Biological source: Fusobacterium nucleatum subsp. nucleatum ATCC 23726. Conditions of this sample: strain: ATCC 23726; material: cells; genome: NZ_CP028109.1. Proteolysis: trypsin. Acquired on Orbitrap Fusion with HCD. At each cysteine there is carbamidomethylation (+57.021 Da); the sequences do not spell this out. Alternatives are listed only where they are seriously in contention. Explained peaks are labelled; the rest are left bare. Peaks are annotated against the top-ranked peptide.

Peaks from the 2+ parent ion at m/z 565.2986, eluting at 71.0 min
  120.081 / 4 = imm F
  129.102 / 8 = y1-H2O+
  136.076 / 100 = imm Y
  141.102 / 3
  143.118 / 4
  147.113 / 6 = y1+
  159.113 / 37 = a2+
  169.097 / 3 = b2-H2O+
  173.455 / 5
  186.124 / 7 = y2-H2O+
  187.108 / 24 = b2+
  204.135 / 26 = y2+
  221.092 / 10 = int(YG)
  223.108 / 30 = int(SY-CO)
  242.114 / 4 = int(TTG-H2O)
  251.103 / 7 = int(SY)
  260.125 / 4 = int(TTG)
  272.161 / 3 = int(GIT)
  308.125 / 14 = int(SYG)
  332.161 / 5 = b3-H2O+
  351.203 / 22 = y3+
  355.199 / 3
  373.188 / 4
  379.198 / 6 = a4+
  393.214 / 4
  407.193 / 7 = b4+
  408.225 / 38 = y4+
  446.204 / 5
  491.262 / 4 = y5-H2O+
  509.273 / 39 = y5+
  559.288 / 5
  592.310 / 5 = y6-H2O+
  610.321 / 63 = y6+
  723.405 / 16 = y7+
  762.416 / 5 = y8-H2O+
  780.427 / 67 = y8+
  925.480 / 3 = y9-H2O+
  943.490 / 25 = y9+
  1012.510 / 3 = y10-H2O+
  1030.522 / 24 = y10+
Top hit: VSYGITTGFGK
Assignment confidence: 99%
Precursor mass error: +1.0 ppm
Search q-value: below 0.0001
Source protein: Histidine ammonia-lyase 1 (hutH1, Q8RFC2)
Neutral mass: 1128.583 Da
Order not fixed by the main ion series: none